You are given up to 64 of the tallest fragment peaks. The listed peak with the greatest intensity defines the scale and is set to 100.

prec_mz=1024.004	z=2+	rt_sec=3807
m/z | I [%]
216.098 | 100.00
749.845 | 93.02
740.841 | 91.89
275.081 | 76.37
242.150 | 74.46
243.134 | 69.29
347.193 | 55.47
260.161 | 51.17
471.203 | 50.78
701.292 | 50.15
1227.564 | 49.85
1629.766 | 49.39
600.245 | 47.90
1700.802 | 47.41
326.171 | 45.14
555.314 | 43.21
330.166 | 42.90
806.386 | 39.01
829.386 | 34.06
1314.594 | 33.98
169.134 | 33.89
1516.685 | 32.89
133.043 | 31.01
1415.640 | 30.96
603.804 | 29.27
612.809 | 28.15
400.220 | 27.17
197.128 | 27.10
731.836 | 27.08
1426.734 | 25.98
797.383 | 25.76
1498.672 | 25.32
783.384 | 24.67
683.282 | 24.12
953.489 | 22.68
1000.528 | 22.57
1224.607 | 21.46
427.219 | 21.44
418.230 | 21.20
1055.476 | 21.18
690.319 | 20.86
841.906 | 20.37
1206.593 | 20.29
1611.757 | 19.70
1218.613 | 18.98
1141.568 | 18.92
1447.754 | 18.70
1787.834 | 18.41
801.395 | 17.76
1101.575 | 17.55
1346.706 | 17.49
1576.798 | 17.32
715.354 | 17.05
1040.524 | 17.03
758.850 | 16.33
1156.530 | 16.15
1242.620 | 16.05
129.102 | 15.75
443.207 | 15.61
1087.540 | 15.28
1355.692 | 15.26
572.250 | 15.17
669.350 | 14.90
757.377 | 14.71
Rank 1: GGC[+57.0215]PVETKPETASTTLASQL
Confidence in the match: near certain
Close rivals: n/a
Mods: carbamidomethylation on C3
Explained intensity: 75%
Cleavages seen: 14 of 19
Organism: Pisum sativum
Precursor neutral mass: 2045.993 Da
Order not shown by the fragments: G1-C3, P4-V5, P9-E10, Q19-L20
Explained peaks: 133.04 immonium C(cam); 169.13 internal PV-CO; 197.13 internal PV; 216.10 internal SQ; 242.15 y2-H2O; 243.13 y2-NH3; 260.16 y2; 275.08 b3; 326.17 internal PVE; 330.17 y3-NH3; 347.19 y3; 400.22 y4-H2O; 418.23 y4; 427.22 internal PVET; 443.21 a5; 471.20 b5; 555.31 internal PVETK; 572.25 a6; 600.25 b6; 683.28 b7-H2O; 701.29 b7; 749.85 b15-H2O++; 758.85 b15++; 801.40 a8; 806.39 b16-H2O++; 829.39 b8; 841.91 b17-H2O++; 1055.48 b10; 1156.53 b11; 1218.61 y12; 1227.56 b12; 1314.59 b13; 1346.71 y13; 1415.64 b14; 1447.75 y14; 1498.67 b15-H2O; 1516.69 b15; 1576.80 y15; 1611.76 b16-H2O; 1629.77 b16; 1700.80 b17; 1787.83 b18

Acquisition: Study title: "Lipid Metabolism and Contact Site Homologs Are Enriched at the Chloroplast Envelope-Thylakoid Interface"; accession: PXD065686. The sample analysed here came from Lathyrus oleraceus. Experimental condition: material: chloroplast membrane fraction; extract: sucrose gradient membrane fraction, in-gel tryptic digest. Protein cleavage by trypsin. The spectra were recorded on Orbitrap Eclipse.